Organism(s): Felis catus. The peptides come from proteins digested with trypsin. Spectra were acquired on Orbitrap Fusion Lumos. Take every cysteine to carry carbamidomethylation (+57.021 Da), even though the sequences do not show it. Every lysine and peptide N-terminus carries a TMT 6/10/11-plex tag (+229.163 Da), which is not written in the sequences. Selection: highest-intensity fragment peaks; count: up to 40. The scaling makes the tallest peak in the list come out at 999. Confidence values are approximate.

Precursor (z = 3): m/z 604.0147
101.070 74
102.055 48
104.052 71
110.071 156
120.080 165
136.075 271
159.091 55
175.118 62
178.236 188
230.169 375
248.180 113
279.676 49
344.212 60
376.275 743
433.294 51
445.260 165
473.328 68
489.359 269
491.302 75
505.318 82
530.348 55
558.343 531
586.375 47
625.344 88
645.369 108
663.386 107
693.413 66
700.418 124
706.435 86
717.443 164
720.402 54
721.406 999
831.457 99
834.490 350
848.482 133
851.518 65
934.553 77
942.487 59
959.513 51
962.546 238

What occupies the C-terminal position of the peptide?
Lysine [K].

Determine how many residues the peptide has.
Peptide length = 11 residues.

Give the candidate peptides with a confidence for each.
1. NTLYLQMNNLK: 99%

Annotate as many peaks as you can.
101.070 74 imm. Q
102.055 48 n/a
104.052 71 imm. M
110.071 156 n/a
120.080 165 n/a
136.075 271 imm. Y
159.091 55 n/a
175.118 62 n/a
178.236 188 n/a
230.169 375 intact tag
248.180 113 n/a
279.676 49 n/a
344.212 60 b1
376.275 743 y1
433.294 51 n/a
445.260 165 b2
473.328 68 n/a
489.359 269 y2
491.302 75 n/a
505.318 82 n/a
530.348 55 a3
558.343 531 b3
586.375 47 y3-NH3
625.344 88 n/a
645.369 108 n/a
663.386 107 n/a
693.413 66 a4
700.418 124 y4-NH3
706.435 86 n/a
717.443 164 y4
720.402 54 n/a
721.406 999 b4
831.457 99 y5-NH3
834.490 350 b5
848.482 133 y5
851.518 65 n/a
934.553 77 a6
942.487 59 n/a
959.513 51 y6-NH3
962.546 238 b6

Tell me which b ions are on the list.
b1, b2, b3, b4, b5 and b6.

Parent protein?
IgH variable region (A0A291NGY5), residues 95 to 105 (not unique: other genes encoding it, 2).

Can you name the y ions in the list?
y1, y2, y4 and y5.

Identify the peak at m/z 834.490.
m/z 834.490, ion b5, the first 5 residues (NTLYL), charge 1+.